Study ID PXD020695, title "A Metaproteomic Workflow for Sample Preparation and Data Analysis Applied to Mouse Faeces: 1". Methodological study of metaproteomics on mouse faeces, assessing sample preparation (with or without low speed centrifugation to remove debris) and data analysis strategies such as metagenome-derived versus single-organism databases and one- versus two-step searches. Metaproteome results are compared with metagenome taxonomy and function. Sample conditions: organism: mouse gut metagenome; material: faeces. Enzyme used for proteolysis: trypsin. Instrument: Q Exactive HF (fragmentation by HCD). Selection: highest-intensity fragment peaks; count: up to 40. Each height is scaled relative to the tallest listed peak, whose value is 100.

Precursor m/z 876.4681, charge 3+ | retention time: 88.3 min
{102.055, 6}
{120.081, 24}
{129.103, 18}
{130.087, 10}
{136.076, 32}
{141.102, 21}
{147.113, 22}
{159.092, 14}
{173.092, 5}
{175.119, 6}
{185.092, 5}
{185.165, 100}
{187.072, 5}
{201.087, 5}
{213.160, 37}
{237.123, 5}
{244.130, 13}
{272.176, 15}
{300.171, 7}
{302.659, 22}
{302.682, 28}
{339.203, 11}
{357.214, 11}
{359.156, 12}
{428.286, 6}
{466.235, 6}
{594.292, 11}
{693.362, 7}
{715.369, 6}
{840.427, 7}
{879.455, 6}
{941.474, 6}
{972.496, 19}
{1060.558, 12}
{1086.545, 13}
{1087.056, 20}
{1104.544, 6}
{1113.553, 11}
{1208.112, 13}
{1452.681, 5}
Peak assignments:
a2+ 185.165
b2+ 213.160
y1+ 147.113
y20++ 13C 1087.056
y18++ 972.496
y1-H2O+ 129.103
int. IW-CO 272.176
immonium W 159.092
int. VSG 244.130
y20++ 1086.545
y23++ 1208.112
int. SGVD 359.156
b4+ 357.214
b4-H2O+ 339.203
y1-NH3+ 130.087
int. IW 300.171
immonium E 102.055
y14++ 715.369
y17++ 879.455
int. GE 187.072
int. EA-CO 173.092
int. EA 201.087
Peptide candidates:
  LVSGVDIWLNTPTRPLEASGTSGEK (90%)
Modifications: none
Matched intensity: 63%
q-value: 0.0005
Observed mass: 2626.382 Da
Residues the ladder does not order: L1-V2, S3-G4, D6-I7, L9-T11, P12-E24